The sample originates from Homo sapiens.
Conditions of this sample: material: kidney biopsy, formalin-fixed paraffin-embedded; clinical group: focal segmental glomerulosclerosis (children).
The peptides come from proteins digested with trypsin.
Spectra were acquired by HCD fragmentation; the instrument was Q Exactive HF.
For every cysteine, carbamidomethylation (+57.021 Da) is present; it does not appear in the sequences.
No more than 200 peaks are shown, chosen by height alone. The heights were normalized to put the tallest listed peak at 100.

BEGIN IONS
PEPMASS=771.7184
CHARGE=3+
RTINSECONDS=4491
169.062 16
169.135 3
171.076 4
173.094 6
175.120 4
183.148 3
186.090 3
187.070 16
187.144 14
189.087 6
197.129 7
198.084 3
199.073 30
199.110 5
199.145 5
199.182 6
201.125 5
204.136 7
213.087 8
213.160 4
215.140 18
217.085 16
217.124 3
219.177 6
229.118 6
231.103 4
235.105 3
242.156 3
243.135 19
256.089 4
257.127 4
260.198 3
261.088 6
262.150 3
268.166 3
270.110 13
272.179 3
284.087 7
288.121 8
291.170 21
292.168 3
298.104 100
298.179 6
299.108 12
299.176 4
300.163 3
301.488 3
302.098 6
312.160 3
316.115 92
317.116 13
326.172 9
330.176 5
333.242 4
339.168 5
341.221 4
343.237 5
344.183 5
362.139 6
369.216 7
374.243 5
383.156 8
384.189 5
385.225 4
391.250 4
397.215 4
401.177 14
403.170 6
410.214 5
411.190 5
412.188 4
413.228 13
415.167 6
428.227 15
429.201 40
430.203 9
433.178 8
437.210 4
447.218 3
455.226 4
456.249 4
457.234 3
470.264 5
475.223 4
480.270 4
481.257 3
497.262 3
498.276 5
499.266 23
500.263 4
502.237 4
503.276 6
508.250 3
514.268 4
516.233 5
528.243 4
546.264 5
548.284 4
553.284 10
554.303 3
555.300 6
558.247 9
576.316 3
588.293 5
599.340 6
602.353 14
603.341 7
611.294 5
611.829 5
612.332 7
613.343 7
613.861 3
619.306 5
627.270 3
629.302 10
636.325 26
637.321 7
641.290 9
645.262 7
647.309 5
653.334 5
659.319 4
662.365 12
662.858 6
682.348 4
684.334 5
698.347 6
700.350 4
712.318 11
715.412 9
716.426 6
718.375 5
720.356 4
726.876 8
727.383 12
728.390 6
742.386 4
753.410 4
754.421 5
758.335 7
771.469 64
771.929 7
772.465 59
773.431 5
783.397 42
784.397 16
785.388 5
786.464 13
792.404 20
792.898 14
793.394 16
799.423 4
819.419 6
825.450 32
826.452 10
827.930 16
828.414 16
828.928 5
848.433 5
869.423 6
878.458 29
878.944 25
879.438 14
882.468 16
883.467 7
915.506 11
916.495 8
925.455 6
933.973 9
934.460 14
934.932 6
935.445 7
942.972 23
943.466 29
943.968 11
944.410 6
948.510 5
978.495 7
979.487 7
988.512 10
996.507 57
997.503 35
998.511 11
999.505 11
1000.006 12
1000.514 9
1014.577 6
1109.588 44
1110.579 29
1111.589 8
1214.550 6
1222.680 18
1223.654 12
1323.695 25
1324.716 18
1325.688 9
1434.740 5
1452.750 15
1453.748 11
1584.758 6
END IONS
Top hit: (+42.01)-GSELETAMETLINVFHAHSGK - very high, 99%
Chemical formula: C100H157N27O34S | Calculated monoisotopic mass: 2312.1107 Da | Precursor error: +9.8 ppm | Share of listed intensity explained: 53% | Cleavages seen: 18 of 20 | Protein match: Protein S100-A1 (S100A1, P23297) | Observed mass: 2312.133 Da
Interpreted peaks:
169.06,b2-H2O
173.09,internal-TA
187.07,b2
187.14,internal-TL-CO
189.09,internal-SE-CO
197.13,internal-TL-H2O
199.07,internal-SE-H2O
204.14,y2
215.14,internal-TL
217.09,internal-SE
243.14,internal-EL
288.12,a3
291.17,y3
298.10,b3-H2O
299.11,b3-H2O 13C
316.12,b3
317.12,b3 13C
326.17,internal-LET-H2O
341.22,internal-LIN
344.18,internal-LET
362.14,internal-MET
410.21,y4-H2O
411.19,b4-H2O
428.23,y4
429.20,b4
430.20,b4 13C
433.18,internal-ETAM
475.22,internal-METL
481.26,y5-H2O
499.27,y5
555.30,y10^2
558.25,b5
619.31,y6-NH3
636.33,y6
641.29,b6-H2O
662.37,y12^2
712.32,b7-H2O
718.38,y13-NH3^2
726.88,y13^2
727.38,y13^2 13C
783.40,y7
784.40,y7 13C
792.40,y14^2
819.42,y15-NH3^2
827.93,y15^2
878.46,y16^2
882.47,y8
883.47,y8 13C
933.97,y17-H2O^2
934.46,b17-H2O^2
934.93,b17-NH3^2
942.97,y17^2
943.47,b17^2
943.97,b17^2 13C
978.50,y9-H2O
979.49,y9-NH3
996.51,y9
997.50,y9 13C
998.51,y9 13C2
999.51,y18^2
1000.01,y18^2 13C
1000.51,y18^2 13C2
1109.59,y10
1222.68,y11
1434.74,y13-H2O
1452.75,y13
1453.75,y13 13C